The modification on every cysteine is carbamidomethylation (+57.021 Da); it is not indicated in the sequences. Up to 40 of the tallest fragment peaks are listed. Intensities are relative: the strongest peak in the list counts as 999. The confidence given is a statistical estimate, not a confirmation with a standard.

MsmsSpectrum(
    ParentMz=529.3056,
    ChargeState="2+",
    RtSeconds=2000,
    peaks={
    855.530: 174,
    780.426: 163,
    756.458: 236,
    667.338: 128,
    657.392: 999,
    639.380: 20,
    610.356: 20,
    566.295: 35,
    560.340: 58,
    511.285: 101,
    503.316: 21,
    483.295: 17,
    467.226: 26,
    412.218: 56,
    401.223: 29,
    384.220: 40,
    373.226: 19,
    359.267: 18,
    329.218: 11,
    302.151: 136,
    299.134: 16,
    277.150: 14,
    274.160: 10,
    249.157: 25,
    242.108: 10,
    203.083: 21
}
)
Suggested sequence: AMVVPGSGLVK - 0.99
Modified residues: none; Explained intensity: 80%; Cleavages seen: 6 of 10; Protein's organism: Caulobacter vibrioides
Fragment annotation: 657.39 (y7+), 756.46 (y8+), 855.53 (y9+), 302.15 (b3+), 511.29 (int PGSGLV), 560.34 (y6+), 412.22 (int PGSGL), 401.22 (b4+), 203.08 (b2+), 503.32 (y5+), 639.38 (y7-H2O+), 373.23 (a4+), 359.27 (y3+), 299.13 (int PGSG), 274.16 (a3+)
Likely co-fragmented peptide: YILTVYER (2+), giving 467.23 (y3+), 566.30 (y4+), 667.34 (y5+), 780.43 (y6+)

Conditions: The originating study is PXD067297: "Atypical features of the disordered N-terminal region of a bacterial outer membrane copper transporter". Sample origin: Caulobacter vibrioides NA1000. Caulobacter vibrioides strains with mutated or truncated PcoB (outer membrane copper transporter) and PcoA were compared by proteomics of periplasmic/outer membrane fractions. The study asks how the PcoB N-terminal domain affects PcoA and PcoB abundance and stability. Proteolysis was carried out with trypsin. Acquisition instrument: timsTOF Pro.